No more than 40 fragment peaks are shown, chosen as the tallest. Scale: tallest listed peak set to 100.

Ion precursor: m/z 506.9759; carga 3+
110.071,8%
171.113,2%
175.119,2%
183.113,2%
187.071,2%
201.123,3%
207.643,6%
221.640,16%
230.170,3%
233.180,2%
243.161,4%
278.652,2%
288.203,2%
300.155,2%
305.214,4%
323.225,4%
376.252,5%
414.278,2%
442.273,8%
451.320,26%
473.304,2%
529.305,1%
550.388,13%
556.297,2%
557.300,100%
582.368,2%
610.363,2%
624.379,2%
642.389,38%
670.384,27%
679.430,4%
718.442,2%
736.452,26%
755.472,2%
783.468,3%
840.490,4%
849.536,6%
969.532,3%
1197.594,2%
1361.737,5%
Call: [+304.2071]-HDIIGEVK[+304.2071], secure, 99%
Modified residues: a TMTpro tag on the N-terminus and a TMTpro tag on K8
Molecular formula: C56[13C]14H117N13[15N]4O19
Precursor error: -0.3 ppm
Share of listed intensity explained: 86%
Protein's organism: Rattus norvegicus
Neutral mass: 1517.906 Da
Residues the ladder does not order: none
Explained peaks:
  110.071 imm. H
  171.113 internal IG
  187.071 internal GE
  221.640 b1++
  300.155 internal IGE
  305.214 intact tag
  414.278 a1
  442.273 b1
  451.320 y1
  473.304 y6-NH3++
  529.305 a2
  550.388 y2
  557.300 b2
  642.389 a3
  670.384 b3
  679.430 y3
  718.442 y4-H2O
  736.452 y4
  755.472 a4
  783.468 b4
  840.490 b5
  849.536 y5
  969.532 b6

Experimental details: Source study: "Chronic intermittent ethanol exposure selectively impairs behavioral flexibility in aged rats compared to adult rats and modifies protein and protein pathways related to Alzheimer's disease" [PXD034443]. Organism: Rattus norvegicus. Conditions of this sample: material: hippocampus; time: young adult (8 weeks old at start); tmt mix: ethanol gavage and water gavage rats; fraction: 24. Peptides were generated by digestion with trypsin. Measured on Q Exactive HF.